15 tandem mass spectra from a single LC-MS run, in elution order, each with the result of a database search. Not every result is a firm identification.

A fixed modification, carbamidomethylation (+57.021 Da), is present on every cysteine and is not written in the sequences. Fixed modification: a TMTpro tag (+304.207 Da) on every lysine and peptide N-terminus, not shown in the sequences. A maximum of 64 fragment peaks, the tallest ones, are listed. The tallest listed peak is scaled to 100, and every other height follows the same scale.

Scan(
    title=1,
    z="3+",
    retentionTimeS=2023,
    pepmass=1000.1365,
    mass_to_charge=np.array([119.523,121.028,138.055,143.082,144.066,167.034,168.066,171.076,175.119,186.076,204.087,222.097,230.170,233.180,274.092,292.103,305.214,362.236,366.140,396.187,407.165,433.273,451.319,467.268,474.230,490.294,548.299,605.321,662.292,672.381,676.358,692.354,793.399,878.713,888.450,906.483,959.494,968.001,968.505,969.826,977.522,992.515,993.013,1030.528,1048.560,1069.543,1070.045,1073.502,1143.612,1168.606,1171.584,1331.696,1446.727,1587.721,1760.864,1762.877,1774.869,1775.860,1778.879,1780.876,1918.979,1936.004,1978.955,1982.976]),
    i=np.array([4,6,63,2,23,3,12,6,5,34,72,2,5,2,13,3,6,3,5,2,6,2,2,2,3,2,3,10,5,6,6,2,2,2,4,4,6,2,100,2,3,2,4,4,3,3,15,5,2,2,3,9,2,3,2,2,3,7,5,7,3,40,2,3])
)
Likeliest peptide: GQDSTIAASEQQVAAR plus O-linked sugar of composition HexNAc3Hex1NeuAc1 (+1062.386 Da), site not determined
Match confidence: high
Explained peaks:
oxonium HexNAc fragment	138.055
internal AA	143.082
oxonium HexNAc fragment	144.066
oxonium HexNAc-2H2O	168.066
y1	175.119
oxonium HexNAc-H2O	186.076
oxonium HexNAc	204.087
oxonium NeuAc-H2O	274.092
oxonium NeuAc	292.103
whole tag	305.214
b1	362.236
oxonium HexHexNAc	366.140
b2	490.294
b3	605.321
y6	672.381
b4	692.354
b5	793.399
y8	888.450
b6	906.483
y9	959.494
Y0(2+)	968.505
b7	977.522
y10	1030.528
b8	1048.560
Y1(2+)	1070.045
y11	1143.612
y13	1331.696
y14	1446.727
Y0	1936.004

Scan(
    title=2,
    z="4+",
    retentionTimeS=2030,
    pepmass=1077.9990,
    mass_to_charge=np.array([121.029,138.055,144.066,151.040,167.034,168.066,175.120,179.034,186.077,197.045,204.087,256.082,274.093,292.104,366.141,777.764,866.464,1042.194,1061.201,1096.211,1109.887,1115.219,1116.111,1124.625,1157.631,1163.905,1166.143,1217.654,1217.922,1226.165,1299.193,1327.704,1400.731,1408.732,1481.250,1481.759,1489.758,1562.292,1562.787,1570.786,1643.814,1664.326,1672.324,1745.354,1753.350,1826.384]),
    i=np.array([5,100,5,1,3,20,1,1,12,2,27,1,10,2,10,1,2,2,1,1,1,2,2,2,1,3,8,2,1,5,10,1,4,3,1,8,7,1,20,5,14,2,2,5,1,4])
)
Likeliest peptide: unidentified

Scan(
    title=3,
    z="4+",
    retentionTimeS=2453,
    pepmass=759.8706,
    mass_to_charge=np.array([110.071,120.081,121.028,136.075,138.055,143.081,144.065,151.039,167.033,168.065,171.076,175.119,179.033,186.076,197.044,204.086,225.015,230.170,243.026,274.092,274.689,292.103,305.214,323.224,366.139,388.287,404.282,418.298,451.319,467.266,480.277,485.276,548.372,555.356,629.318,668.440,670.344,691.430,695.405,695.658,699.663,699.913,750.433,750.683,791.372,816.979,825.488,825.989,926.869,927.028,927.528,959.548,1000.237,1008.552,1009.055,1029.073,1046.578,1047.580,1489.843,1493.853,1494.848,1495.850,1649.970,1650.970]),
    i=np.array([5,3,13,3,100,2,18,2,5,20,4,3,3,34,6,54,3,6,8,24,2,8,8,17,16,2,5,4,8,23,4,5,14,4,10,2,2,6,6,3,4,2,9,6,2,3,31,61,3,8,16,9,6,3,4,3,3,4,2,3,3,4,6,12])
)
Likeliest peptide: VSLSPGPEQK with O-linked sugar of composition HexNAc3Hex3NeuAc1 (+1386.492 Da); the site is not settled
Match confidence: high
Explained peaks:
oxonium HexNAc fragment	138.055
oxonium HexNAc fragment	144.065
oxonium HexNAc-2H2O	168.065
oxonium HexNAc-H2O	186.076
oxonium HexNAc	204.086
oxonium NeuAc-H2O	274.092
oxonium NeuAc	292.103
whole tag	305.214
oxonium HexHexNAc	366.139
b1	404.282
y1	451.319
y6(2+)	480.277
b4	691.430
Y0(2+)	825.488
Y0(2+) 13C	825.989
Y1(2+)	927.028
Y1(2+) 13C	927.528
y6	959.548
y7	1046.578
Y0	1649.970
Y0 13C	1650.970

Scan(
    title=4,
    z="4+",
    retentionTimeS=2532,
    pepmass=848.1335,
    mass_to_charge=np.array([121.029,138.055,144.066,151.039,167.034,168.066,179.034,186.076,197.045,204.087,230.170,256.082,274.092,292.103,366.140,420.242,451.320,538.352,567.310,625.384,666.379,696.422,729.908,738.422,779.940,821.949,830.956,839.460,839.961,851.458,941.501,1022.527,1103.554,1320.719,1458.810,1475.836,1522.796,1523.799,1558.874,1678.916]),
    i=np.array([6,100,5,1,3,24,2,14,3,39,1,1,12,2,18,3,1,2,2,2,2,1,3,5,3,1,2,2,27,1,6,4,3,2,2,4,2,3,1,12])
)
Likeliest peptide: DFVN[Glycan:HexNAc4Hex5NeuAc1]ASSK
Match confidence: high
Explained peaks:
oxonium HexNAc fragment	138.055
oxonium HexNAc fragment	144.066
oxonium HexNAc-2H2O	168.066
oxonium HexNAc-H2O	186.076
oxonium HexNAc	204.087
oxonium NeuAc-H2O	274.092
oxonium NeuAc	292.103
oxonium HexHexNAc	366.140
b1	420.242
y1	451.320
y2	538.352
b2	567.310
y3	625.384
b3	666.379
y4	696.422
Y0(2+)	738.422
Y1(2+)	839.961
b5	851.458
Y2(2+)	941.501
Y3(2+)	1022.527
Y4(2+)	1103.554
Y0	1475.836
Y1	1678.916

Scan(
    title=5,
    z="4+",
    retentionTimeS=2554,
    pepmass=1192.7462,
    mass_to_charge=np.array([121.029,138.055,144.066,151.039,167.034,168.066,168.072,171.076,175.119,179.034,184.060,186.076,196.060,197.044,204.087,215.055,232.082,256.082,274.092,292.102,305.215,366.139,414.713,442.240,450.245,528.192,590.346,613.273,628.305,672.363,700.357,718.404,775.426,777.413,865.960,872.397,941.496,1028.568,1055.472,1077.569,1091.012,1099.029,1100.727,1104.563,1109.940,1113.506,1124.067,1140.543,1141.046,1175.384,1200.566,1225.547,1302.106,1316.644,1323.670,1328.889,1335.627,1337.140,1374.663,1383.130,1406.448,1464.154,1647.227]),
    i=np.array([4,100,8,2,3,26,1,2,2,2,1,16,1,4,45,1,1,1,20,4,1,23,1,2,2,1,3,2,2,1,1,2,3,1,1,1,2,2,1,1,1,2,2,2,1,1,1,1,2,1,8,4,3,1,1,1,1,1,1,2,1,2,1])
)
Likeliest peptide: EHEGAIYPDN[Glycan:HexNAc5Hex6NeuAc2]TTDFQR as its M+1 isotope
Match confidence: high
Explained peaks:
oxonium HexNAc fragment	138.055
oxonium HexNAc fragment	144.066
oxonium HexNAc-2H2O	168.066
y1	175.119
oxonium HexNAc-H2O	186.076
oxonium HexNAc	204.087
oxonium NeuAc-H2O	274.092
oxonium NeuAc	292.102
whole tag	305.215
oxonium HexHexNAc	366.139
b5(2+)	414.713
y3	450.245
oxonium Hex2HexNAc	528.192
a3	672.363
b3	700.357
b6	941.496
Y0(2+)	1099.029
b7	1104.563
Y1(2+)	1200.566
Y2(2+)	1302.106
b9	1316.644
Y3(2+)	1383.130
Y4(2+)	1464.154

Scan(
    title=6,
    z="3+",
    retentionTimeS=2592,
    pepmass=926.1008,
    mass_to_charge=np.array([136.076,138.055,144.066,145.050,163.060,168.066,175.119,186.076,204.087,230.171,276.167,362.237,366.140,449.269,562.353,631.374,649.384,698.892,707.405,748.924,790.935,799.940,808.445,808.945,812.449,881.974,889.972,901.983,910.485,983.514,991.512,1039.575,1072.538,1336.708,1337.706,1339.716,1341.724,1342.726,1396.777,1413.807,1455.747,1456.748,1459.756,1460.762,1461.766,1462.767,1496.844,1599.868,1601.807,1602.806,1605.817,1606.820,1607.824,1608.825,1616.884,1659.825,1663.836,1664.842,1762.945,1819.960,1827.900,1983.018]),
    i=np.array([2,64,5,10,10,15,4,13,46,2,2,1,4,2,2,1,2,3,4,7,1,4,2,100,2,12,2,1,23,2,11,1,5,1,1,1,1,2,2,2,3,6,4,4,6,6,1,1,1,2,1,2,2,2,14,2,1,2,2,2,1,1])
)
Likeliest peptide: GSLSYLN[Glycan:HexNAc2Hex5Fuc1]VTR
Match confidence: high
Explained peaks:
imm(Y)	136.076
oxonium HexNAc fragment	138.055
oxonium HexNAc fragment	144.066
oxonium HexNAc-2H2O	168.066
y1	175.119
oxonium HexNAc-H2O	186.076
oxonium HexNAc	204.087
y2	276.167
b1	362.237
oxonium HexHexNAc	366.140
b2	449.269
b3	562.353
b4-18	631.374
b4	649.384
Y0(2+)	707.405
Y1(2+)	808.945
b5	812.449
Y1+Fuc(2+)	881.974
Y2(2+)	910.485
Y2+Fuc(2+)	983.514
Y3(2+)	991.512
b7	1039.575
Y4(2+)	1072.538
Y0	1413.807
Y1	1616.884
Y1+Fuc	1762.945
Y2	1819.960

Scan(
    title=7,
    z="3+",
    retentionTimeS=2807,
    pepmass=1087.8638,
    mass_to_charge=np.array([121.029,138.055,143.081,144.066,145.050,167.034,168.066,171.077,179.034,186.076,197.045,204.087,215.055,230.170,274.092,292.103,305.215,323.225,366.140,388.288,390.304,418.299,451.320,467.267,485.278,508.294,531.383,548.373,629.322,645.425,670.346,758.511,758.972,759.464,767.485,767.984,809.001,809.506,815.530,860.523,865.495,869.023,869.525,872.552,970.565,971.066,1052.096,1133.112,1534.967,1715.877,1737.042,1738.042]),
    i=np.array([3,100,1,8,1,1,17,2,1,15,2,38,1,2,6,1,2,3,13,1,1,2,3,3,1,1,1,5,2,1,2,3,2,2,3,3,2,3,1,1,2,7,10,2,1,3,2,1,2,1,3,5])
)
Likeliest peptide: LLNINPNK, glycosylated (about 1728 Da of glycan, composition uncertain)
Match confidence: high
Explained peaks:
oxonium HexNAc fragment	138.055
oxonium HexNAc fragment	144.066
oxonium HexNAc-2H2O	168.066
oxonium HexNAc-H2O	186.076
oxonium HexNAc	204.087
whole tag	305.215
oxonium HexHexNAc	366.140
a1	390.304
b1	418.299
y1	451.320
b2	531.383
b3	645.425
b4	758.511
Y0(2+)	767.485
Y0(2+) 13C	767.984
Y1(2+)	869.023
Y1(2+) 13C	869.525
b5	872.552
Y2(2+)	970.565
Y1	1737.042
Y1 13C	1738.042

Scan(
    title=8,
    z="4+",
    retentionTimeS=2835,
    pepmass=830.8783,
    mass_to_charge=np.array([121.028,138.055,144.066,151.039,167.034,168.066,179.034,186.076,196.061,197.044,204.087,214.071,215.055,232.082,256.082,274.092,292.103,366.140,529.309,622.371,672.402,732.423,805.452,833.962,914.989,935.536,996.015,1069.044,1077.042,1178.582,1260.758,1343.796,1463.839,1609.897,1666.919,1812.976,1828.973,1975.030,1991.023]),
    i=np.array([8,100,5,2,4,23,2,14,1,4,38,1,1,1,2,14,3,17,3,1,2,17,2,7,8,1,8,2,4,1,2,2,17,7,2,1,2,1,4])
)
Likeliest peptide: no peptide assigned

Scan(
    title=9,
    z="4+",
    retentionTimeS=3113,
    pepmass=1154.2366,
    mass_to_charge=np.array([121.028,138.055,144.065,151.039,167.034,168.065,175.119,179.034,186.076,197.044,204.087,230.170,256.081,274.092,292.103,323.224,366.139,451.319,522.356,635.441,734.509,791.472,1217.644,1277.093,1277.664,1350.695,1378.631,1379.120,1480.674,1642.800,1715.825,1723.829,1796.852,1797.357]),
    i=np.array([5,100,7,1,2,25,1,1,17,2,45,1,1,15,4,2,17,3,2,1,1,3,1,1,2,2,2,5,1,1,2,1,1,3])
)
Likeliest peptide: no peptide assigned

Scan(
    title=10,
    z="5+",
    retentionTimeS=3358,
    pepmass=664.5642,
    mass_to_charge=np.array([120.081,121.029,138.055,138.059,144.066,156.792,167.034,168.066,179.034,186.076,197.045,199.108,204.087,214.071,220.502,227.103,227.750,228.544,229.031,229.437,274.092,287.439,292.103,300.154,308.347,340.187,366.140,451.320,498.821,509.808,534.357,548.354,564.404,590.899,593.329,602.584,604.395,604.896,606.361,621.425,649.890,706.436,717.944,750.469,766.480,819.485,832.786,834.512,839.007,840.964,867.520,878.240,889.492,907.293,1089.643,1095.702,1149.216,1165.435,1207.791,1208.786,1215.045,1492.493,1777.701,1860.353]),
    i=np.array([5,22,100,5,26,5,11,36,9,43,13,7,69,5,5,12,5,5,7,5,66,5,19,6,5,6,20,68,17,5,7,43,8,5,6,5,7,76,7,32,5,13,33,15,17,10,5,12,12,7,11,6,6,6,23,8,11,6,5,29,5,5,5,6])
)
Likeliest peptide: KSATVIPEIEGIK with O-linked sugar of composition HexNAc2Hex2NeuAc1 (+1021.360 Da) (unlocalised)
Match confidence: high
Explained peaks:
oxonium HexNAc fragment	138.055
oxonium HexNAc fragment	144.066
oxonium HexNAc-2H2O	168.066
oxonium HexNAc-H2O	186.076
internal PE-28	199.108
oxonium HexNAc	204.087
internal PE	227.103
oxonium NeuAc-H2O	274.092
oxonium NeuAc	292.103
internal IEG	300.154
internal IPE	340.187
oxonium HexHexNAc	366.140
y1	451.320
b4(2+)	498.821
b5(2+)	548.354
y2	564.404
y3-17	604.395
b6(2+)	604.896
y3	621.425
b8(2+)	717.944
y4	750.469
Y0(3+)	766.480
b10(2+)	839.007
b11(2+)	867.520
y7	1089.643
b5	1095.702
Y0(2+)	1149.216
b6	1208.786

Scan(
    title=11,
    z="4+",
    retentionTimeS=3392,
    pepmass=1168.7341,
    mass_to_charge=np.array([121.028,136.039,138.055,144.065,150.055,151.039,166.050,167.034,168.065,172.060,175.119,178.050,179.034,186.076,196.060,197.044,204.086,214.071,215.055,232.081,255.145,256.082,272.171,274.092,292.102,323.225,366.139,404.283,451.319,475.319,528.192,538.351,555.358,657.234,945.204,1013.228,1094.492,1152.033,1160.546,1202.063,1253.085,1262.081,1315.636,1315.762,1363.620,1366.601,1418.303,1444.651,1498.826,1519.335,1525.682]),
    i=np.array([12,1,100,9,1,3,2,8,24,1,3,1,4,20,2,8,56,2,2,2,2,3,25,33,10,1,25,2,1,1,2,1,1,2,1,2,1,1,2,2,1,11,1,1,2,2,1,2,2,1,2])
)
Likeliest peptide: VAYSNDSANWTEYQDPR carrying about 2352 Da of N-glycan of unsettled composition
Match confidence: high
Explained peaks:
oxonium HexNAc fragment	138.055
oxonium HexNAc fragment	144.065
oxonium HexNAc-2H2O	168.065
y1	175.119
oxonium HexNAc-H2O	186.076
oxonium HexNAc	204.086
y2-17	255.145
y2	272.171
oxonium NeuAc-H2O	274.092
oxonium NeuAc	292.102
oxonium HexHexNAc	366.139
b1	404.283
b2	475.319
oxonium Hex2HexNAc	528.192
oxonium HexHexNAcNeuAc	657.234
y8	1094.492
Y0(2+)	1160.546
Y1(2+)	1262.081
Y2(2+)	1363.620
y11	1366.601
Y3(2+)	1444.651
Y4(2+)	1525.682

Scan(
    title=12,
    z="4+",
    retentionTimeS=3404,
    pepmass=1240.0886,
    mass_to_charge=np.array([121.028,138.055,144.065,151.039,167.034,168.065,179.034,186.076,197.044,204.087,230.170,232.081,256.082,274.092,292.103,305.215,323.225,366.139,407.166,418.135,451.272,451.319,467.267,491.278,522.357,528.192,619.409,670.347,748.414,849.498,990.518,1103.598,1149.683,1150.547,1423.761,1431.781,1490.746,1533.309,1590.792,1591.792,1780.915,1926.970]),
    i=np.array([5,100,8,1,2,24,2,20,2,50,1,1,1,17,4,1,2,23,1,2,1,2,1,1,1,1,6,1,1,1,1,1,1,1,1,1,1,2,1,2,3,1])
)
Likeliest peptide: ADGTVNQIEGEATPVNLTEPAK plus an N-glycan near 2093 Da; its composition is open, taking the precursor as the M+2 isotope peak
Match confidence: high
Explained peaks:
oxonium HexNAc fragment	138.055
oxonium HexNAc fragment	144.065
oxonium HexNAc-2H2O	168.065
oxonium HexNAc-H2O	186.076
oxonium HexNAc	204.087
whole tag	305.215
oxonium HexHexNAc	366.139
y1	451.319
b2	491.278
y2	522.357
oxonium Hex2HexNAc	528.192
y3	619.409
b5	748.414
y5	849.498
b7	990.518
b8	1103.598
Y0(2+)	1431.781
Y1(2+)	1533.309
b13	1590.792
b13 13C	1591.792

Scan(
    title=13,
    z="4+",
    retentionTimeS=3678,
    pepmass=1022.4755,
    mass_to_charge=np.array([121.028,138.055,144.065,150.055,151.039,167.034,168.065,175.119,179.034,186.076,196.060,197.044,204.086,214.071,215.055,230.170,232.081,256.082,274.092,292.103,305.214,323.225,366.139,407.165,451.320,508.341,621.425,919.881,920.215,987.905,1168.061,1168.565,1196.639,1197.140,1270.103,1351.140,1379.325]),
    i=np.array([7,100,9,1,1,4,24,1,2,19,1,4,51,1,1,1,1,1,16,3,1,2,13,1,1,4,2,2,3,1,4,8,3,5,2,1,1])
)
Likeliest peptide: unidentified

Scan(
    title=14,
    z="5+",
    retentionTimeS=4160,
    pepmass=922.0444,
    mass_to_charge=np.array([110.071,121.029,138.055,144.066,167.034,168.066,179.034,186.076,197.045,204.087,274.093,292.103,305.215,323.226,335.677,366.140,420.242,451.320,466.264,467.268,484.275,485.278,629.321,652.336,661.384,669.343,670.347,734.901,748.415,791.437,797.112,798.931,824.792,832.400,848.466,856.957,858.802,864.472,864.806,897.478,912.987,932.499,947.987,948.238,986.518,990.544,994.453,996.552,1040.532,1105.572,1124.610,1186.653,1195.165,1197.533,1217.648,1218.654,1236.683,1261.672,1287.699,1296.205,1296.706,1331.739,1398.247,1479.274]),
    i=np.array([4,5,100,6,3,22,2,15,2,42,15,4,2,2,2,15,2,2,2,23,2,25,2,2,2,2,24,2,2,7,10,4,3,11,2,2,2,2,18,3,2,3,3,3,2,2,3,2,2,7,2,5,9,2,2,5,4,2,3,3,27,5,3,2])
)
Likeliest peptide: DLQSLEDILHQVENK carrying about 2216 Da of N-glycan of unsettled composition, taking the precursor as the M+1 isotope peak
Match confidence: high
Explained peaks:
imm(H)	110.071
oxonium HexNAc fragment	138.055
oxonium HexNAc fragment	144.066
oxonium HexNAc-2H2O	168.066
oxonium HexNAc-H2O	186.076
oxonium HexNAc	204.087
whole tag	305.215
oxonium HexHexNAc	366.140
b1	420.242
y1	451.320
y9(3+)	467.268
b3	661.384
b10(2+)	734.901
b4	748.415
Y0(3+)	797.112
b11(2+)	798.931
b12(2+)	848.466
Y1(3+)	864.806
b13(2+)	912.987
Y2(3+)	932.499
Y3(3+)	986.518
b6	990.544
Y4(3+)	1040.532
b7	1105.572
Y0(2+)	1195.165
b8	1218.654
Y1(2+)	1296.706
b9	1331.739
Y2(2+)	1398.247
Y3(2+)	1479.274

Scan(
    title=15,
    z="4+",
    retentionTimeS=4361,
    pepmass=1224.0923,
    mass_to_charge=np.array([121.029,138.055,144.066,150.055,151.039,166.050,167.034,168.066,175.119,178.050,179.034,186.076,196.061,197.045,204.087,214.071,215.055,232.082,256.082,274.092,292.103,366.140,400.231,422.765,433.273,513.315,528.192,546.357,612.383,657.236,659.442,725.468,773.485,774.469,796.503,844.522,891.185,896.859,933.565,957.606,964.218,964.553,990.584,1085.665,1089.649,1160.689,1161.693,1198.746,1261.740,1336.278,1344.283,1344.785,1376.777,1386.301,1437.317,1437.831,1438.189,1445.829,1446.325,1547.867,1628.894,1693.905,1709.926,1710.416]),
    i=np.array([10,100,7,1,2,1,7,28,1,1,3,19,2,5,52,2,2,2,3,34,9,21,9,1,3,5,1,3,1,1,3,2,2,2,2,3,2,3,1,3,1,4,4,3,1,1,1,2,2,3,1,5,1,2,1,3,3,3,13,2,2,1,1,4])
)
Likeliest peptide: QLINALQIN[Glycan:HexNAc4Hex5NeuAc2]NTAVGHALVLPAGR as its M+1 isotope
Match confidence: high
Explained peaks:
oxonium HexNAc fragment	138.055
oxonium HexNAc fragment	144.066
oxonium HexNAc-2H2O	168.066
y1	175.119
oxonium HexNAc-H2O	186.076
oxonium HexNAc	204.087
oxonium NeuAc-H2O	274.092
oxonium NeuAc	292.103
oxonium HexHexNAc	366.140
y4	400.231
b1	433.273
y5	513.315
oxonium Hex2HexNAc	528.192
b2	546.357
y6	612.383
oxonium HexHexNAcNeuAc	657.236
b3	659.442
y7	725.468
b4	773.485
y8	796.503
b5	844.522
y9	933.565
b6	957.606
Y1(3+)	964.218
Y1(3+) 13C	964.553
y10	990.584
b7	1085.665
y11	1089.649
y12	1160.689
y12 13C	1161.693
b8	1198.746
y13	1261.740
Y0(2+)	1344.283
Y0(2+) 13C	1344.785
Y1(2+)	1445.829
Y1(2+) 13C	1446.325

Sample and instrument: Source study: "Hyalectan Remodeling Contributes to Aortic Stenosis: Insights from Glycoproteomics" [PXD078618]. Sample source (organism): Homo sapiens. Sample details: material: aortic valve leaflet; extract: guanidine HCl extract, glycopeptide enriched (HILIC-Z); multiplexed groups: control valve, noncalcified and calcified regions of diseased valve, pooled reference. Enzyme: trypsin. Spectra were recorded on Orbitrap Ascend using HCD fragmentation.